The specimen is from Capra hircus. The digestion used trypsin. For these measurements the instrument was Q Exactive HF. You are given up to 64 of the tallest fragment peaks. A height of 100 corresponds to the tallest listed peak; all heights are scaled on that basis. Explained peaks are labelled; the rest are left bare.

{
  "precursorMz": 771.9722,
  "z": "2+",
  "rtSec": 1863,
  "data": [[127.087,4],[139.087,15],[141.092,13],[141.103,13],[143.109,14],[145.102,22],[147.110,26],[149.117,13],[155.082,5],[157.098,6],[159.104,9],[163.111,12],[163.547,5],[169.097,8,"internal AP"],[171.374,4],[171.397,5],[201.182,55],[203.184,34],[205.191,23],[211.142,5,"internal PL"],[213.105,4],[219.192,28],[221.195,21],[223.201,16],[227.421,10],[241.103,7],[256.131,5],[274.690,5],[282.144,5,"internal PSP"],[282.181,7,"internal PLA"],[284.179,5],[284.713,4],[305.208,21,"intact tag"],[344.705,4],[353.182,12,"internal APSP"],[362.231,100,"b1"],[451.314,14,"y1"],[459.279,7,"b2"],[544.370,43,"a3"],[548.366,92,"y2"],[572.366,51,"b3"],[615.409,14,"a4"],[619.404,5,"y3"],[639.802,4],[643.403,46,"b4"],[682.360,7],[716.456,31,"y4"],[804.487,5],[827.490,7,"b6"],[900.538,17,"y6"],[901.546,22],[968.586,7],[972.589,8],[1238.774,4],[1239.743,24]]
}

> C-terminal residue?
The residue is lysine (K).

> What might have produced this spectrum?
* [iTRAQ8plex]-GPLAPSPAPK[iTRAQ8plex]: confident

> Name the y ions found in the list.
y1, y2, y3, y4 and y6.

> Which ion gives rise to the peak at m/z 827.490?
m/z 827.490 corresponds to b6, i.e. the first 6 residues (GPLAPS), charge 1+.